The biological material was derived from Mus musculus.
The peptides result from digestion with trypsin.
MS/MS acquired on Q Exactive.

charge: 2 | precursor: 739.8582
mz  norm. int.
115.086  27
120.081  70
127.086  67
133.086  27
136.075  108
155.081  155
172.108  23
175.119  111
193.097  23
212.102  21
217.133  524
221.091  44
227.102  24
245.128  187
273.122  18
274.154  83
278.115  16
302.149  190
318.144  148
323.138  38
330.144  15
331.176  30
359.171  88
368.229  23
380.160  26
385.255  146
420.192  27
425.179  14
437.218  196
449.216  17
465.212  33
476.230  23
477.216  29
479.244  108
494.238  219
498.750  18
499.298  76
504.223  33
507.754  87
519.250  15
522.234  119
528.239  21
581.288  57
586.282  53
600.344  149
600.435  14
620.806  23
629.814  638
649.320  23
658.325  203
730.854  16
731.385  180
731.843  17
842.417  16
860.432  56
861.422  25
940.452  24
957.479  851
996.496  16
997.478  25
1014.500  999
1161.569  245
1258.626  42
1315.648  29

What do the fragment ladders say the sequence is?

Precursor m/z = 739.8582, charge = 2+, neutral mass = 1477.702 Da.

The y ions, taken from the C-terminus, build up from water plus a proton (19.018):
y1 175.119: +156.101 = R
y3 385.255: +210.136 = a gap that fits L/I + P (order open)
y4 499.298: +114.043 = N
y5 600.344: +101.046 = T
y6 731.385: +131.041 = M
y7 860.432: +129.047 = E
y8 957.479: +97.047 = P
y9 1014.500: +57.021 = G
y10 1161.569: +147.069 = F
y11 1258.626: +97.057 = P
y12 1315.648: +57.022 = G
Subtract the last y ion from the whole peptide (MH+): 163.06 = Y

In the b series, reading runs from the N-terminus and begins at a proton (1.007):
b2 221.091: +220.084 = a gap that fits G + Y (order open)
b3 318.144: +97.053 = P
b4 465.212: +147.068 = F
b5 522.234: +57.022 = G

Sequence with mass gaps: YGPFGPEMTN[210.136]R.

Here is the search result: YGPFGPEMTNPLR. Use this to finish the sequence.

- PL: calculated 210.137, observed 210.136
Peptide mass: 1477.702 Da (calculated).

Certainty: 99%
Peak assignments: 1014.500 [y(9)], 957.479 [y(8)], 629.814 [y(11)++], 217.133 [PF-CO internal], 1161.569 [y(10)], 494.238 [a(5)], 658.325 [y(12)++], 437.218 [a(4)], 302.149 [GPF internal], 245.128 [PF internal], 731.385 [y(6)], 155.081 [GP internal], 600.344 [y(5)], 318.144 [b(3)], 385.255 [y(3)], 522.234 [b(5)], 175.119 [y(1)], 479.244 [y(8)++], 136.075 [imm(Y)], 359.171 [GPFG internal], 507.754 [y(9)++], 499.298 [y(4)], 120.081 [imm(F)], 127.086 [GP-CO internal], 581.288 [y(10)++], 860.432 [y(7)], 221.091 [b(2)], 1258.626 [y(11)], 465.212 [b(4)], 504.223 [b(5)-H2O], 1315.648 [y(12)], 997.478 [y(9)-NH3], 940.452 [y(8)-NH3], 227.102 [PE internal], 620.806 [y(11)-H2O++], 193.097 [a(2)], 368.229 [y(3)-NH3], 649.320 [y(12)-H2O++], 212.102 [NP internal], 498.750 [y(9)-H2O++], 842.417 [y(7)-H2O], 730.854 [precursor-H2O++], 996.496 [y(9)-H2O]